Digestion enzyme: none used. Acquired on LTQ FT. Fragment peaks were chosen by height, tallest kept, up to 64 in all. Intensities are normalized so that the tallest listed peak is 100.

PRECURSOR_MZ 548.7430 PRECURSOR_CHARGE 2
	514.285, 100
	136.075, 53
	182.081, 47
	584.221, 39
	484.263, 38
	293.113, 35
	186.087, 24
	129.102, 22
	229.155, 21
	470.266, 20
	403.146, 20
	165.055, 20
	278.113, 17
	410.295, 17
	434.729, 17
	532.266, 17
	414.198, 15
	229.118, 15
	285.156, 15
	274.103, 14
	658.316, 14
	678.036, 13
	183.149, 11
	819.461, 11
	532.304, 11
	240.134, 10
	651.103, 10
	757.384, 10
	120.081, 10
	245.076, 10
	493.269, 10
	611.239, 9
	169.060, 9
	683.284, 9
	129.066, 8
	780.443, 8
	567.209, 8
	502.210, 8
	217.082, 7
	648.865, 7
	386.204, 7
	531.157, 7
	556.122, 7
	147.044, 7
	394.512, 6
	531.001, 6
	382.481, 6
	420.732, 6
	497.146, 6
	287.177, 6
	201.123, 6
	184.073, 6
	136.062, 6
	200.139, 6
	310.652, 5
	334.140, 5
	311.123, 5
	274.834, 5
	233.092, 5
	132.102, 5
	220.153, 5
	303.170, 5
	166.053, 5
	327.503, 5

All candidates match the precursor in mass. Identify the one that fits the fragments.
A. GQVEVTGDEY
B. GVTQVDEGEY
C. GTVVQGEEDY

It's A: GQVEVTGDEY. The matched b and y ions number 7 for A, 3 for B and 1 for C.

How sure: 99%
What each peak is: {"136.075": "immonium Y", "169.060": "b2-NH3", "182.081": "y1", "186.087": "b2", "274.103": "int. TGD", "285.156": "b3", "293.113": "y2-H2O", "311.123": "y2", "386.204": "a4", "403.146": "int. TGDE", "414.198": "b4", "584.221": "y5", "683.284": "y6"}